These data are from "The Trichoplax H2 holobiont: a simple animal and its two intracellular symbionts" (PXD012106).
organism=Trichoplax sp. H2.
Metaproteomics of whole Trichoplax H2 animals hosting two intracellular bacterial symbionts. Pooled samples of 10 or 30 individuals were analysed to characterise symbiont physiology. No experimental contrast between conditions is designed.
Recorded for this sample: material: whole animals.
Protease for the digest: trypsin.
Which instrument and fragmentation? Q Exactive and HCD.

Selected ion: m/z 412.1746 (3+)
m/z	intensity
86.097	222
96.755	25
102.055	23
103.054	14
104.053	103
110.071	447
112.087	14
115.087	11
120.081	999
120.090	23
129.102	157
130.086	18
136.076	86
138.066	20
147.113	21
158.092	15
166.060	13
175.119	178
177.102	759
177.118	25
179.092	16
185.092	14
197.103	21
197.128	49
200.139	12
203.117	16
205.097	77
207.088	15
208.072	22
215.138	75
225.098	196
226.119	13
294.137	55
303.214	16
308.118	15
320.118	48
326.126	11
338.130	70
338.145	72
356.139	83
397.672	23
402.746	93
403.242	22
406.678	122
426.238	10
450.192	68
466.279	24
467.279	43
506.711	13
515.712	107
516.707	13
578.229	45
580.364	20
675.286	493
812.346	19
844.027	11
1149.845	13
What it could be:
1) GFMSHPQC[Carbamidomethyl]DR, almost certain, 99%
Elemental formula: C50H75N17O16S2
Calculated mass: 1233.5019 Da
Backbone bonds with an ion: 6 of 9
Source protein: dihydrofolate reductase (TRIADDRAFT_52382, B3RI81)
Location: 114-123
Neutral mass: 1233.502 Da
Matched peaks:
86.097	222	?
96.755	25	?
102.055	23	?
103.054	14	?
104.053	103	M immonium
110.071	447	H immonium
112.087	14	R-NH3 immonium
115.087	11	?
120.081	999	F immonium
120.090	23	?
129.102	157	?
130.086	18	?
136.076	86	?
138.066	20	?
147.113	21	?
158.092	15	y1-NH3
166.060	13	?
175.119	178	y1
177.102	759	a2
177.118	25	?
179.092	16	?
185.092	14	?
197.103	21	int(SH-CO)
197.128	49	?
200.139	12	?
203.117	16	?
205.097	77	b2
207.088	15	int(SH-H2O)
208.072	22	?
215.138	75	?
225.098	196	int(SH)
226.119	13	int(PQ)
294.137	55	?
303.214	16	?
308.118	15	?
320.118	48	?
326.126	11	?
338.130	70	int(MSH-H2O)
338.145	72	y5++
356.139	83	int(MSH)
397.672	23	y6-H2O++
402.746	93	?
403.242	22	?
406.678	122	y6++
426.238	10	?
450.192	68	y7++
466.279	24	?
467.279	43	?
506.711	13	y8-H2O++
515.712	107	y8++
516.707	13	?
578.229	45	y4
580.364	20	?
675.286	493	y5
812.346	19	y6
844.027	11	?
1149.845	13	?